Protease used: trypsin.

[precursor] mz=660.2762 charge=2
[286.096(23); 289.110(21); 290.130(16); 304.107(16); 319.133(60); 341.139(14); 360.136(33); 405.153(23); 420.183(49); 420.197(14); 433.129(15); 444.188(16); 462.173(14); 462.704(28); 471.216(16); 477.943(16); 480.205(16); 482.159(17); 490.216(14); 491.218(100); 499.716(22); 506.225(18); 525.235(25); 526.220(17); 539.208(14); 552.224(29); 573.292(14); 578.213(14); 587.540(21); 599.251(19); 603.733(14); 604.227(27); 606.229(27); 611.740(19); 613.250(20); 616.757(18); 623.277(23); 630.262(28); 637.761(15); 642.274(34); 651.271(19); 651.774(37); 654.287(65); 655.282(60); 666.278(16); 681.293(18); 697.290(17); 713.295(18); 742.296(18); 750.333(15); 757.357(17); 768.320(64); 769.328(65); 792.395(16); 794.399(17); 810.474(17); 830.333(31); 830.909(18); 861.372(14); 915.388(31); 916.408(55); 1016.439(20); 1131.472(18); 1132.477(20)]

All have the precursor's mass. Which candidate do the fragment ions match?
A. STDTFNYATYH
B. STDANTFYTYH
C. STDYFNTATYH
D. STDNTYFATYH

Option A: STDTFNYATYH.

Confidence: 99%
Fragment annotation: 286.096 is b3-H2O; 304.107 is b3; 319.133 is y2; 405.153 is b4; 420.183 is y3; 491.218 is y4; 499.716 is y8-H2O 2+; 526.220 is int TFNY; 552.224 is b5; 616.757 is y10 2+; 651.271 is parent-H2O 2+; 654.287 is y5; 768.320 is y6; 915.388 is y7; 1016.439 is y8; 1131.472 is y9; 1132.477 is y9 13C